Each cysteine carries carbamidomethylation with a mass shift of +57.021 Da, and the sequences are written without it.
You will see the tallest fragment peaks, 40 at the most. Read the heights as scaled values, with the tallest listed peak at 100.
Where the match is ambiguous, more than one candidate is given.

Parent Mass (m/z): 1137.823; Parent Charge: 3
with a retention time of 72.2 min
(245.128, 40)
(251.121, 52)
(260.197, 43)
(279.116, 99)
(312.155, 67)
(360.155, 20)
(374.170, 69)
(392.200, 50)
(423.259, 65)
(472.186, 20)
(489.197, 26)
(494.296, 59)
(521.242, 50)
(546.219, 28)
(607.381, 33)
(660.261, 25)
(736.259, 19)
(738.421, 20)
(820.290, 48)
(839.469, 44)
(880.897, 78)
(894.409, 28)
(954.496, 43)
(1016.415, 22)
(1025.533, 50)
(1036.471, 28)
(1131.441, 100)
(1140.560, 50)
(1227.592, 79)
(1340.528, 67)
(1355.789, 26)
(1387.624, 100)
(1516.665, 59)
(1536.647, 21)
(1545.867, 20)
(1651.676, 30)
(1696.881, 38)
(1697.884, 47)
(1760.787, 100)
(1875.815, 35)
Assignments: 245.128 (int PF); 251.121 (a2); 260.197 (y2); 279.116 (b2); 312.155 (int PVD); 360.155 (int DPF); 374.170 (int PEF); 392.200 (b3); 423.259 (y3); 472.186 (int CPVD); 489.197 (int DPFE); 494.296 (y4); 521.242 (b4); 546.219 (int PEFGD); 607.381 (y5); 660.261 (int PEFGDN); 736.259 (int PFECSD); 738.421 (y6); 839.469 (y7); 880.897 (y15^2); 894.409 (b7); 954.496 (y8); 1025.533 (y9); 1036.471 (y18^2); 1140.560 (y10); 1227.592 (y11); 1340.528 (b11); 1387.624 (y12); 1516.665 (y13); 1536.647 (b13); 1651.676 (b14); 1760.787 (y15); 1875.815 (y16)
Rank 1: MFIEPEFGDNCPVDPFECSDADTMLAYLK
Match confidence: confident
Mods: only the fixed ones | Chemical formula: C150H219N33O50S4 | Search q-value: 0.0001 | Source protein: Peroxiredoxin sll1621 (sll1621, P73728) | Residues: 145-173 | Protein's organism: Synechocystis sp. | Neutral mass: 3410.447 Da | Residues the ladder does not order: M1-F2, P5-F7, G8-C11, P12-V13, P15-F16, L28-K29

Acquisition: Sample from Synechocystis sp. PCC 6803 substr. GT-I. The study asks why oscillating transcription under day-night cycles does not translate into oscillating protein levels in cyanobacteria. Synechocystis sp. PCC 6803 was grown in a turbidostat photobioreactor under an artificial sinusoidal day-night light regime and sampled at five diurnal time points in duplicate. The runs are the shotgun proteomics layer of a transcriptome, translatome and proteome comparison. Sample conditions: strain: PCC 6803 substrain GT-I; material: cells; medium: BG-11; setting: turbidostat photobioreactor, artificial day-night light regime, 7% CO2. Digestion enzyme: trypsin. The fragmentation method was HCD, and the measurements were made on Q Exactive HF.